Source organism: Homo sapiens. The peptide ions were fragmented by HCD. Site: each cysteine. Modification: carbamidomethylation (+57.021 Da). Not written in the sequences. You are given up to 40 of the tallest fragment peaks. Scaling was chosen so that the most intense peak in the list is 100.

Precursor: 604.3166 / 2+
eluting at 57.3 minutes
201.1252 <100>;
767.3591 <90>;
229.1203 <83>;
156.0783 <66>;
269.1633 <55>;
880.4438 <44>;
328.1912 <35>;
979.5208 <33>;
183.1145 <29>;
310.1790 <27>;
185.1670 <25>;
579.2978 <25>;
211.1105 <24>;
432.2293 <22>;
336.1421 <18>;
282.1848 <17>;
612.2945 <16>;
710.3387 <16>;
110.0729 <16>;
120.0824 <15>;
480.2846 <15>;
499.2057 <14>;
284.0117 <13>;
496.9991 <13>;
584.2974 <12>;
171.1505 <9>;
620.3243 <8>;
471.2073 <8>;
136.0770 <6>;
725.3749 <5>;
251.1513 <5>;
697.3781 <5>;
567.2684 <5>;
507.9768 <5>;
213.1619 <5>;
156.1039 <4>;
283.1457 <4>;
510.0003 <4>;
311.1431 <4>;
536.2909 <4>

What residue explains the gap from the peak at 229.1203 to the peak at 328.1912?
It works out to 99.0709, which fits valine (V) (residue mass 99.0684).

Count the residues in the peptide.
10 residues long.

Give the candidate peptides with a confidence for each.
EVVLGMFYLH, secure, 99%

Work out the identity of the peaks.
201.1252 a2; 767.3591 y6; 229.1203 b2; 156.0783 y1; 269.1633 y2; 880.4438 y7; 328.1912 b3; 979.5208 y8; 310.1790 b3-H2O; 185.1670 internal VL-CO; 579.2978 y4; 211.1105 b2-H2O; 432.2293 y3; 336.1421 internal GMF; 710.3387 y5; 110.0729 immonium H; 120.0824 immonium F; 480.2846 b5-H2O; 499.2057 internal GMFY; 136.0770 immonium Y; 251.1513 y2-H2O; 213.1619 internal VL; 283.1457 internal FY-CO; 311.1431 internal FY

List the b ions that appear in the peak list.
b2 and b3.